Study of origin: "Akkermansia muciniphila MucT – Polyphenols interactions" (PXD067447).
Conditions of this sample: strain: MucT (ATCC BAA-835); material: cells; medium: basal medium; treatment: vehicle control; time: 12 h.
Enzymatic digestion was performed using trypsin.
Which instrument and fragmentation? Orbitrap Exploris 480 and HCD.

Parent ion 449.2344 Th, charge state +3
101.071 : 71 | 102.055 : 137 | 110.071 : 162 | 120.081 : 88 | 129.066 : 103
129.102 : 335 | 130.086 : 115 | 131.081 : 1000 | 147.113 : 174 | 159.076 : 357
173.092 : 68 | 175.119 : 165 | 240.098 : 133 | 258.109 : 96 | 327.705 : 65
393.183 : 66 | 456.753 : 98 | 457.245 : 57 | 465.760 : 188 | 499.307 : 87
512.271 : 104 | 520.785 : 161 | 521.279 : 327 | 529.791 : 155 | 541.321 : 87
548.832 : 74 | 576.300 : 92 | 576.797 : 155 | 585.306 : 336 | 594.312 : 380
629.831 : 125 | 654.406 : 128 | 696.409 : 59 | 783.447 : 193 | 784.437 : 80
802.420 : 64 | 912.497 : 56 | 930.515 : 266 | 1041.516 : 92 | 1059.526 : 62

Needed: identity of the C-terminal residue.
Lysine, symbol K.

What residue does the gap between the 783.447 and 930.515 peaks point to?
For a gap of 147.068, the match is phenylalanine (F), with residue mass 147.068.

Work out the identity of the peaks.
a2 131.081
y9^2 594.312
b2 159.076
y9-H2O^2 585.306
y1-H2O 129.102
y8-NH3^2 521.279
y7 930.515
y6 783.447
y7^2 465.760
y1 147.113
imm(H) 110.071
y8-H2O^2 520.785
y8^2 529.791
imm(E) 102.055
internal EQ-H2O 240.098
y5 654.406
y10^2 629.831
y1-NH3 130.086
y7-H2O^2 456.753
internal EQ 258.109
imm(F) 120.081
y4 541.321
imm(Q) 101.071
y5^2 327.705
y7-NH3^2 457.245
y7-H2O 912.497

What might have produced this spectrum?
SAEQFEIRTHK
Est. probability: 99%
Other candidates: nothing close